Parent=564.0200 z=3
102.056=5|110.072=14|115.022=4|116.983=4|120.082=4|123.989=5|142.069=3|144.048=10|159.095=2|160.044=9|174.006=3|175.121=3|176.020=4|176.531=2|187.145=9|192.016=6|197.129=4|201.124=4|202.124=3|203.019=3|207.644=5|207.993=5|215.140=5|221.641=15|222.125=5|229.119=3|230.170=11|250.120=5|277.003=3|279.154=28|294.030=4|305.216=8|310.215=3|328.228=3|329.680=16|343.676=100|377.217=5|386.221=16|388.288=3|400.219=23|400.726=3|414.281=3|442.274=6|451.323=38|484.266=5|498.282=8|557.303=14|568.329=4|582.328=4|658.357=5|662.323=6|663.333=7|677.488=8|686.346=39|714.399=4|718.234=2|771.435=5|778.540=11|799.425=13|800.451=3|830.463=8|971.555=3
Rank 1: [TMTpro]-HDEIITLLK[TMTpro]
Reliability: 99%
Modified residues: a TMTpro tag on the N-terminus and a TMTpro tag on K9
Formula: C65[13C]14H134N14[15N]4O21
Intensity explained: 64%
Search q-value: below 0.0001
Protein match: Glutamate receptor interacting protein 2 (Grip2, G3XA20)
Organism: Mus musculus
Residues the ladder does not order: none
Assigned peaks:
102.056=5 (imm E)|110.072=14 (imm H)|115.022=4 (unknown)|116.983=4 (unknown)|120.082=4 (unknown)|123.989=5 (unknown)|142.069=3 (unknown)|144.048=10 (unknown)|159.095=2 (unknown)|160.044=9 (unknown)|174.006=3 (unknown)|175.121=3 (unknown)|176.020=4 (unknown)|176.531=2 (unknown)|187.145=9 (IT-CO internal)|192.016=6 (unknown)|197.129=4 (IT-H2O internal)|201.124=4 (unknown)|202.124=3 (unknown)|203.019=3 (unknown)|207.644=5 (unknown)|207.993=5 (unknown)|215.140=5 (IT internal)|221.641=15 (b1++)|222.125=5 (unknown)|229.119=3 (unknown)|230.170=11 (unknown)|250.120=5 (unknown)|277.003=3 (unknown)|279.154=28 (b2++)|294.030=4 (unknown)|305.216=8 (cleaved tag)|310.215=3 (unknown)|328.228=3 (unknown)|329.680=16 (unknown)|343.676=100 (b3++)|377.217=5 (unknown)|386.221=16 (unknown)|388.288=3 (unknown)|400.219=23 (b4++)|400.726=3 (unknown)|414.281=3 (a1)|442.274=6 (b1)|451.323=38 (y1)|484.266=5 (unknown)|498.282=8 (b6-H2O++)|557.303=14 (b2)|568.329=4 (unknown)|582.328=4 (unknown)|658.357=5 (a3)|662.323=6 (unknown)|663.333=7 (unknown)|677.488=8 (y3)|686.346=39 (b3)|714.399=4 (unknown)|718.234=2 (unknown)|771.435=5 (a4)|778.540=11 (y4)|799.425=13 (b4)|800.451=3 (unknown)|830.463=8 (unknown)|971.555=3 (unknown)

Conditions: Biological source: Mus musculus. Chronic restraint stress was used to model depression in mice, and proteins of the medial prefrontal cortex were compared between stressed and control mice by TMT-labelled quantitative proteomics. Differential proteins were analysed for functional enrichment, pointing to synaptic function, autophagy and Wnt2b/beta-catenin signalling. Proteins were proteolysed with trypsin. Acquisition instrument: Orbitrap Fusion Lumos.